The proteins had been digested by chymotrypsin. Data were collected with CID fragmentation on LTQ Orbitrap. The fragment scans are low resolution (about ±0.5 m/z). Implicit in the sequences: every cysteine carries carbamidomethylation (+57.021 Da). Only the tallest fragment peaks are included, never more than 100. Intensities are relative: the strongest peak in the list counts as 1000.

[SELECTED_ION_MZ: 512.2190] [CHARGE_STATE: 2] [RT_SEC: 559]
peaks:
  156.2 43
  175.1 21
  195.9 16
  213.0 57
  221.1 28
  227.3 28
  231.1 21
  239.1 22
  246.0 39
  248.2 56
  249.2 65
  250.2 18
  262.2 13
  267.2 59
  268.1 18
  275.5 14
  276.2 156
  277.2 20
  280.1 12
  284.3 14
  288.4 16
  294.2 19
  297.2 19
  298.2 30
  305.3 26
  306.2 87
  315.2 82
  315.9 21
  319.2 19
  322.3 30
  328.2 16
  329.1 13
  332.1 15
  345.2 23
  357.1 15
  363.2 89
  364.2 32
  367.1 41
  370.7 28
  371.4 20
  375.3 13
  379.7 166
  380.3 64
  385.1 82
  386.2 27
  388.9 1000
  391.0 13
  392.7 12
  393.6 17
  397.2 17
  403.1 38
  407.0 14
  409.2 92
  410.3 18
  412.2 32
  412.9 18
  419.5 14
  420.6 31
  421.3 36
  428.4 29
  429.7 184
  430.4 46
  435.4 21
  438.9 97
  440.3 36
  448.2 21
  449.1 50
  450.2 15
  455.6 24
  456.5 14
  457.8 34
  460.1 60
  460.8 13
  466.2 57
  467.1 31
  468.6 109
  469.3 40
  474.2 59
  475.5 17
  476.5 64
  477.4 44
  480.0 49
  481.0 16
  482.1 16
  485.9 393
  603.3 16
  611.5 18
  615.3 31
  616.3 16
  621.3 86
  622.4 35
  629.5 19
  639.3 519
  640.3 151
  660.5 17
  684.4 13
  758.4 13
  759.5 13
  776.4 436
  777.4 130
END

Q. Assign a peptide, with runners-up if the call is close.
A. SCHETSRF
Confidence in the match: firm

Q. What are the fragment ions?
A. 322.3 = y2+, 409.2 = y3+, 639.3 = y5+, 776.4 = y6+, 388.9 = y6++, 468.6 = y7++, 248.2 = b2+, 385.1 = b3+, 615.3 = b5+, 429.7 = b7++, 621.3 = y5-H2O+, 379.7 = y6-H2O++, 367.1 = b3-H2O+, 386.2 = b3+ isotope, 410.3 = y3+ isotope, 616.3 = b5+ isotope, 640.3 = y5+ isotope, 777.4 = y6+ isotope

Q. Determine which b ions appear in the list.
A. b2, b3, b5 and b7.

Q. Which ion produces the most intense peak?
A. The signal at m/z 388.9 is annotated y6++: the last 6 residues (HETSRF), charge 2+.

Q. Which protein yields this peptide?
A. C4b-binding protein alpha chain (C4BPA, P04003), residues 398 to 405.

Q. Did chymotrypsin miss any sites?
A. Zero.